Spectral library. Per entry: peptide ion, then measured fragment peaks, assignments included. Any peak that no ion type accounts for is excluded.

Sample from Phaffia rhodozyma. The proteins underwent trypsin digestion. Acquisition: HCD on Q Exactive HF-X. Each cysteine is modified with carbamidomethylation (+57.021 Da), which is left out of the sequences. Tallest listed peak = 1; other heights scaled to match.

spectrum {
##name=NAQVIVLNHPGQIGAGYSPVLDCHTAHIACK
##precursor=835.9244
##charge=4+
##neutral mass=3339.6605
|| peak_mz || RelativeIntensity || Ion ||
|| 136.076 || 0.086 || imm(Y) ||
|| 158.092 || 0.274 || a2+ ||
|| 185.165 || 0.087 || int(VI-CO) ||
|| 186.087 || 0.294 || b2+ ||
|| 200.103 || 0.092 || int(AQ) ||
|| 200.139 || 0.121 || int(QV-CO) ||
|| 213.160 || 0.104 || int(VI) ||
|| 228.134 || 0.125 || int(QV) ||
|| 297.119 || 0.127 || b3-NH3+ ||
|| 307.143 || 0.193 || y2+ ||
|| 314.146 || 1.000 || b3+ ||
|| 378.180 || 0.217 || y3+ ||
|| 413.214 || 0.413 || b4+ ||
|| 526.298 || 0.075 || b5+ ||
|| 549.253 || 0.166 || y9++ ||
|| 699.360 || 0.077 || y6+ ||
|| 761.368 || 0.251 || y13++ ||
|| 804.883 || 0.087 || y14++ ||
|| 906.104 || 0.143 || y25+++ ||
|| 914.929 || 0.076 || y16++ ||
|| 939.129 || 0.175 || y26+++ ||
|| 976.824 || 0.243 || y27+++ ||
|| 977.159 || 0.555 || y27+++ M+1 ||
|| 978.958 || 0.096 || y18++ ||
|| 979.457 || 0.143 || y18++ M+1 ||
|| 1009.847 || 0.160 || y28+++ ||
|| 1097.497 || 0.075 || y9+ ||
|| 1176.565 || 0.265 || y22++ ||
|| 1212.520 || 0.095 || y10+ ||
|| 1521.734 || 0.114 || y13+ ||
}
Estimated confidence: 99%

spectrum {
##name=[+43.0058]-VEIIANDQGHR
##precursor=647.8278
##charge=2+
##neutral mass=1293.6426
|| peak_mz || RelativeIntensity || Ion ||
|| 110.072 || 0.300 || imm(H) ||
|| 115.087 || 0.200 || a1+ ||
|| 143.081 || 0.408 || b1+ ||
|| 175.119 || 0.343 || y1+ ||
|| 272.124 || 1.000 || b2+ ||
|| 357.212 || 0.152 || a3+ ||
|| 385.207 || 0.413 || b3+ ||
|| 399.186 || 0.122 || y7++ ||
|| 446.721 || 0.112 || y8-H2O++ ||
|| 455.728 || 0.109 || y8++ ||
|| 497.258 || 0.209 || y4+ ||
|| 512.270 || 0.107 || y9++ ||
|| 726.325 || 0.297 || y6+ ||
|| 797.364 || 0.795 || y7+ ||
|| 892.433 || 0.237 || y8-H2O+ ||
|| 910.448 || 0.615 || y8+ ||
|| 1023.533 || 0.117 || y9+ ||
}
Estimated confidence: 85%

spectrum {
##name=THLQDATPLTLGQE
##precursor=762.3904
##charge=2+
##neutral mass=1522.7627
|| peak_mz || RelativeIntensity || Ion ||
|| 148.060 || 0.112 || y1+ ||
|| 186.087 || 1.000 || int(GQ) ||
|| 187.144 || 0.142 || int(LT-CO) ||
|| 215.140 || 0.221 || int(LT) ||
|| 239.114 || 0.309 || b2+ ||
|| 258.108 || 0.428 || y2-H2O+ ||
|| 259.092 || 0.543 || y2-NH3+ ||
|| 276.119 || 0.265 || y2+ ||
|| 294.181 || 0.568 || int(TPL-H2O) ||
|| 299.171 || 0.207 || int(LGQ) ||
|| 312.191 || 0.182 || int(TPL) ||
|| 316.113 || 0.505 || y3-NH3+ ||
|| 333.140 || 0.318 || y3+ ||
|| 352.198 || 0.253 || b3+ ||
|| 400.218 || 0.114 || int(TLGQ) ||
|| 446.223 || 0.145 || y4+ ||
|| 480.255 || 0.219 || b4+ ||
|| 530.772 || 0.139 || b10-H2O++ ||
|| 547.269 || 0.109 || y5+ ||
|| 595.281 || 0.221 || b5+ ||
|| 610.354 || 0.121 || int(PLTLGQ) ||
|| 666.319 || 0.296 || b6+ ||
|| 749.356 || 0.620 || b7-H2O+ ||
|| 757.406 || 0.277 || y7+ ||
|| 767.368 || 0.996 || b7+ ||
|| 864.417 || 0.123 || b8+ ||
|| 977.503 || 0.180 || b9+ ||
|| 1060.542 || 0.316 || b10-H2O+ ||
|| 1078.554 || 0.199 || b10+ ||
|| 1248.653 || 0.116 || b12+ ||
}
Estimated confidence: 99%

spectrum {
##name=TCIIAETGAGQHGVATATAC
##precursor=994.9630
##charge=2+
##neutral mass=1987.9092
|| peak_mz || RelativeIntensity || Ion ||
|| 179.048 || 0.690 || y1+ ||
|| 234.091 || 0.110 || a2+ ||
|| 250.085 || 0.434 || y2+ ||
|| 262.085 || 1.000 || b2+ ||
|| 351.132 || 0.180 || y3+ ||
|| 375.169 || 0.864 || b3+ ||
|| 422.170 || 0.089 || y4+ ||
|| 488.255 || 0.144 || b4+ ||
|| 887.405 || 0.134 || y9+ ||
|| 1200.548 || 0.138 || y13+ ||
|| 1301.596 || 0.133 || y14+ ||
|| 1395.674 || 0.105 || b14+ ||
|| 1501.676 || 0.137 || y16+ ||
|| 1502.679 || 0.157 || y16+ M+1 ||
}
Estimated confidence: 99%